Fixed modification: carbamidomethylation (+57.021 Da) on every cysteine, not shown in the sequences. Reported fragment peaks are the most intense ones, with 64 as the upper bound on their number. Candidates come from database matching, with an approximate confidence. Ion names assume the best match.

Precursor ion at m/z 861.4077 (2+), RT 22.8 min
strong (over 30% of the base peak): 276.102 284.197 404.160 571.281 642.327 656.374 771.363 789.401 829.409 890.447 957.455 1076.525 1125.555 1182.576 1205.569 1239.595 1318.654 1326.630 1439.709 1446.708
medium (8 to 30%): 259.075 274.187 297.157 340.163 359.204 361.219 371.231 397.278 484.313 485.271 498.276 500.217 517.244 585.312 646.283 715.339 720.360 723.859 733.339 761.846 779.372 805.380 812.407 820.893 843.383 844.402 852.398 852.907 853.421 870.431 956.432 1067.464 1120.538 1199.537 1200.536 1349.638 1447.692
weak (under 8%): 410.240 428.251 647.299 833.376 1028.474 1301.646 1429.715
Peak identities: 274.187: y2 +VR; 361.219: y3 +S; 498.276: y4 +H; 585.312: y5 +S; 642.327: y6 +G; 789.401: y7 +F; 890.447: y8 +T; 1076.525: y9 +W; 1205.569: y10 +E; 1318.654: y11 +L; 1446.708: y12 +Q; 723.859: y12++; 276.102: b2 +M[Oxidation]Q; 404.160: b3 +Q; 517.244: b4 +L; 646.283: b5 +E; 715.339: y12-NH3++; 779.372: y13-NH3++; 259.075: b2-NH3; 340.163: b3-CH4SO; 500.217: b4-NH3; 829.409: parent-CH4SO++; 852.398: parent-H2O++; 852.907: parent-H2O++ isotope
What it could be:
* M[Oxidation]QQLEWTFGSHSVR (confidence 0.99)
Matched intensity: 48%
Cleavages seen: 11 of 13
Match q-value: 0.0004
Source protein: STAS/SEC14 domain-containing protein (HNV28_30785, A0A7Y4INQ7)
Location: 14-27
Organism: Myxococcus xanthus
Measured neutral mass: 1720.801 Da
Termini: one end was not made by the enzyme

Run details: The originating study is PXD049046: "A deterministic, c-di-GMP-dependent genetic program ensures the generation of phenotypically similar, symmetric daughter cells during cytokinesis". The sample originates from Myxococcus xanthus. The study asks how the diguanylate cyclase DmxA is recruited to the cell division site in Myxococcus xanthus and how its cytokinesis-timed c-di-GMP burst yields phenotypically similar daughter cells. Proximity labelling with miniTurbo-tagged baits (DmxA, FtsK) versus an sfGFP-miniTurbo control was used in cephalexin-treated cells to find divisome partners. Digestion protease: trypsin. Fragmentation: HCD; instrument: Orbitrap Exploris 480.